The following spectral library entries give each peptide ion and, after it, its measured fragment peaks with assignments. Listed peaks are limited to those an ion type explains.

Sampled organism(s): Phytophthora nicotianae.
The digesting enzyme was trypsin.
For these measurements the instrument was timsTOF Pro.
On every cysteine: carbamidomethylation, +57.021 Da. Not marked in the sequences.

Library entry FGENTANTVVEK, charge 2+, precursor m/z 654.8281
334.140 2 "b3" | 375.229 7 "y3" | 422.234 2 "y8-H2O++" |
431.148 2 "b4-NH3" | 448.182 6 "b4" | 474.297 3 "y4" |
531.221 3 "b5-H2O" | 549.226 12 "b5" | 672.367 3 "y6-NH3" |
689.381 14 "y6" | 760.431 21 "y7" | 818.335 4 "b8-NH3" |
844.453 2 "y8-NH3" | 861.473 18 "y8" | 957.507 5 "y9-H2O" |
975.521 19 "y9" | 1104.567 3 "y10" | 1144.538 11 "b11-H2O" |
1161.593 11 "y11" | 1308.653 100 "precursor"
Assignment confidence: 99%